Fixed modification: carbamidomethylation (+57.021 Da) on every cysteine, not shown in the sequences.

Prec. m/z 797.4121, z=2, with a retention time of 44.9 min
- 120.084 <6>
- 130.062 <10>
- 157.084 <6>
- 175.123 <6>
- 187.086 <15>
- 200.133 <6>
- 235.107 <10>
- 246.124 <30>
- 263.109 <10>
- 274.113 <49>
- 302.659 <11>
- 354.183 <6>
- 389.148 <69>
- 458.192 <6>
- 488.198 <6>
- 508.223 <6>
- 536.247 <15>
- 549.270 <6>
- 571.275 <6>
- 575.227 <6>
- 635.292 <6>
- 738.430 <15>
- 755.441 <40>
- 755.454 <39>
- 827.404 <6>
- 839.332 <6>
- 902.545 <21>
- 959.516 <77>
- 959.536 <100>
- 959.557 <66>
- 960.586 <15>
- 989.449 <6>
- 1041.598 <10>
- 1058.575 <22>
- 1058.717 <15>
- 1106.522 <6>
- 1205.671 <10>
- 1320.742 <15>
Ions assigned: 959.54 [y8]; 389.15 [b3]; 274.11 [b2]; 755.45 [y6]; 246.12 [a2]; 1058.58 [y9]; 902.55 [y7]; 738.43 [y6-NH3]; 1320.74 [y11]; 235.11 [internal-DF-CO]; 263.11 [internal-DF]; 1041.60 [y9-NH3]; 1205.67 [y10]; 175.12 [y1]; 354.18 [internal-PQQ]; 635.29 [b5]
Hits:
1) SWDFVGFPQQVKR: confident, 99%
Modified residues: none | Calculated mass: 1592.8100 Da | Precursor error: -0.2 ppm | Share of listed intensity explained: 55%

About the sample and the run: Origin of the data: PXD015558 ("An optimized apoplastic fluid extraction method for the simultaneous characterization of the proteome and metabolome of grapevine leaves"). This sample is of Vitis vinifera origin. Sample conditions: material: leaf apoplastic fluid; extract: apoplastic proteins, methanol/ammonium acetate precipitated, in-gel trypsin digest. Protease for the digest: trypsin. The mass spectrometer used for acquisition was TripleTOF 6600.